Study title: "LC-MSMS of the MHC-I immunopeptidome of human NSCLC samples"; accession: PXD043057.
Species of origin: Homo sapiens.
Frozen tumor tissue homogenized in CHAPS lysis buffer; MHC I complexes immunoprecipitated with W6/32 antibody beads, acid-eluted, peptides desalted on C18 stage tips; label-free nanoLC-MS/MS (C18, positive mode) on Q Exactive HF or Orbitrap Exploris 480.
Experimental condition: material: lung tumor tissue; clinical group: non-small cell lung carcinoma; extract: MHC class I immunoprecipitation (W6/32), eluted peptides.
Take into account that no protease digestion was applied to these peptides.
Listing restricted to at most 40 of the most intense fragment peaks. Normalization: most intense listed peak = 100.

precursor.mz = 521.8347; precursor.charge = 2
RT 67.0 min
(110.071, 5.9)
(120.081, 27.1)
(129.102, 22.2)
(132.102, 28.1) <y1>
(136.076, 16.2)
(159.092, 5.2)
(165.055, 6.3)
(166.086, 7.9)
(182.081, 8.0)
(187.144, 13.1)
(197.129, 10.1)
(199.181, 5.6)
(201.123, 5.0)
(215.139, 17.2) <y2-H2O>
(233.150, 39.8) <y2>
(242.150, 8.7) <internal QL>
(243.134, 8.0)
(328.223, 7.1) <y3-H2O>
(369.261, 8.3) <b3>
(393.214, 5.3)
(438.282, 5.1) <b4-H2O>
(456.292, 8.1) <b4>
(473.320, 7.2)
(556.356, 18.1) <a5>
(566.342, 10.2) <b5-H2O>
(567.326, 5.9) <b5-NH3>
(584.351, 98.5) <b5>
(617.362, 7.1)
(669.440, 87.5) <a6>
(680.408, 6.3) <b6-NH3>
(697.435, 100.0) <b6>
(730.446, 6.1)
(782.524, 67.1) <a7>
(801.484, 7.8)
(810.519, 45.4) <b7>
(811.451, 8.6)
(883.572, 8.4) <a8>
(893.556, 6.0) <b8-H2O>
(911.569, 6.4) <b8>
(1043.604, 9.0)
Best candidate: RIVSQLLTL
Est. probability: 99%
Explained intensity: 75% | Bonds covered: 6 of 8 | Protein's organism: Homo sapiens | Precursor neutral mass: 1041.655 Da